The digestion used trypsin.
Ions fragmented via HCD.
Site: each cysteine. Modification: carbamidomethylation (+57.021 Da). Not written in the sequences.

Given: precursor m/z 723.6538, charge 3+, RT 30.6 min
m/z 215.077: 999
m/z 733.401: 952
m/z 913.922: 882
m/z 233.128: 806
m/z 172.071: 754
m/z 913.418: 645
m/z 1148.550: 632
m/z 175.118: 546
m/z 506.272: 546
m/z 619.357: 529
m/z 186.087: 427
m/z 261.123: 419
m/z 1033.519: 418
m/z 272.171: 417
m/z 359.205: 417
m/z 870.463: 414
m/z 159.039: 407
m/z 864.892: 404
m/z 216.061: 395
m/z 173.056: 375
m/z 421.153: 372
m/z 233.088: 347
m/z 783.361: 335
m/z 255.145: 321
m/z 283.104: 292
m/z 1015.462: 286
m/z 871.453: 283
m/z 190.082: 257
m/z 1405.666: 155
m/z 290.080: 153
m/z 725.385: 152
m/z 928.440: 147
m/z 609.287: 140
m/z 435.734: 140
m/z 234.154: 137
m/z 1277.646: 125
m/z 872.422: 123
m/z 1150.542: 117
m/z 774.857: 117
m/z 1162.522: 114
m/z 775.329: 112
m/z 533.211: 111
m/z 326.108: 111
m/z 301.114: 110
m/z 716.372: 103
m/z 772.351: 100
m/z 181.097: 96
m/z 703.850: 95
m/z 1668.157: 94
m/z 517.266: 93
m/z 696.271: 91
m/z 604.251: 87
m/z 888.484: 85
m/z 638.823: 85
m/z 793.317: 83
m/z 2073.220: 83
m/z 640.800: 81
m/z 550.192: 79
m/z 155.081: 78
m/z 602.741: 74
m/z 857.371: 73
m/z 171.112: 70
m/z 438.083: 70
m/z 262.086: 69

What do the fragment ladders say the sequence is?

Precursor neutral mass is 2167.940 Da (m/z 723.6538, charge state 3+).

Reading from the C-terminal end, the y series starts at water plus a proton (19.018):
y1 175.118: +156.100 = R
y2 272.171: +97.053 = P
y3 359.205: +87.034 = S
y4 506.272: +147.067 = F
y5 619.357: +113.085 = L/I
y6 733.401: +114.044 = N
y7 870.463: +137.062 = H
y8 1033.519: +163.056 = Y
y9 1148.550: +115.031 = D
Interval from the last y ion to the full peptide (MH+): 1020.40 = a gap (residues unknown)

The b series goes from the N-terminus, and its starting value is a proton (1.007):
b1 159.039: +158.032 = D with the terminal +43.01
b2 216.061: +57.022 = G

Across the two ladders, b 216.061 to the complement of y 1148.550: 805.34 = a gap (residues unknown)

The steps fix (carb)-DG<gap 805.34>DYHNLFSPR, where a mass stands for residues that they leave open. L is written for L/I.

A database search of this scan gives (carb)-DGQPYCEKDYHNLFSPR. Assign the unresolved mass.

The gap of 805.34 is QPYC(cam)EK, calculated 805.343.
Whole peptide: calculated 2167.938 Da, measured 2167.940.

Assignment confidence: very high, 99%
Peak identities:
- b1, 159.039
- y1, 175.118
- internal-GQ, 186.087
- b2, 216.061
- internal-PY-CO, 233.128
- y2-NH3, 255.145
- internal-PY, 261.123
- internal-CE-CO, 262.086
- y2, 272.171
- internal-CE, 290.080
- b3-H2O, 326.108
- y3, 359.205
- internal-PYC, 421.153
- y7^2, 435.734
- y4, 506.272
- y8^2, 517.266
- internal-PYCE, 550.192
- y5, 619.357
- y10^2, 638.823
- y6-NH3, 716.372
- y6, 733.401
- y12-NH3^2, 774.857
- y12^2, 783.361
- internal-PYCEKD, 793.317
- y13^2, 864.892
- y7, 870.463
- y14^2, 913.418
- y14^2 13C, 913.922
- y8, 1033.519
- y9, 1148.550
- y11, 1405.666